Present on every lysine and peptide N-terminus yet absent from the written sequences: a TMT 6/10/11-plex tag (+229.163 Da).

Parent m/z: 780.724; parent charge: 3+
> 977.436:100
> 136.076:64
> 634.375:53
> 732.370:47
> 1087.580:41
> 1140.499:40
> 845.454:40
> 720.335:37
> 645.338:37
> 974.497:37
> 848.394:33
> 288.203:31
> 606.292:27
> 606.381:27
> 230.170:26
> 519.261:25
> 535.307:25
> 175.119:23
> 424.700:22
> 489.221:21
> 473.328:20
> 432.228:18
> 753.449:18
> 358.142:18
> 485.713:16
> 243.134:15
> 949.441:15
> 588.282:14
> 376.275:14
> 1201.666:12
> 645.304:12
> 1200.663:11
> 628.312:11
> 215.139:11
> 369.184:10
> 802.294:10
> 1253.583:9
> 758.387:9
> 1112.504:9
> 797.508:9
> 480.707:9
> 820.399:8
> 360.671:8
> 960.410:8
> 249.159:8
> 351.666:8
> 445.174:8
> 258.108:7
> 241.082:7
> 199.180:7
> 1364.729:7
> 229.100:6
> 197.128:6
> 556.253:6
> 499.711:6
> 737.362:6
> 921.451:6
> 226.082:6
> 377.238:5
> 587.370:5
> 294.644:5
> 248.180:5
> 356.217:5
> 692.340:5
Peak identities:
imm(Y) 136.076
y1 175.119
internal IE-CO 215.139
internal PM 229.100
tag ion 230.170
internal IE 243.134
internal QE 258.108
y2 288.203
internal IIE 356.217
internal PME 358.142
b2 432.228
internal SPME 445.174
b3 519.261
b4-H2O 588.282
b4 606.292
y5-NH3 628.312
y5 645.338
a5 692.340
b5 720.335
y6 732.370
a6 820.399
y7 845.454
b6 848.394
a7 949.441
b7-NH3 960.410
y8 974.497
b7 977.436
y9 1087.580
a8 1112.504
b8 1140.499
y10 1200.663
y10 iso1 1201.666
b9 1253.583
Leading candidate: SDSSNQEYIIELSPMEIR
Confidence: high
Modified residues: only the fixed ones | Molecular formula: C97[13C]4H163N24[15N]O36S | Calculated monoisotopic mass: 2339.1518 Da | Matched intensity: 68% | Protein: Alpha-mannosidase (LManII, Q8IPB7) | Protein's organism: Drosophila melanogaster | Observed mass: 2339.150 Da | Residues the ladder does not order: S1-D2, P14-E16

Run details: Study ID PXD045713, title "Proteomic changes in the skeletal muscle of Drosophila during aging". Organism: Drosophila melanogaster. Enzyme: trypsin. The fragmentation method was HCD, and the measurements were made on Orbitrap Fusion.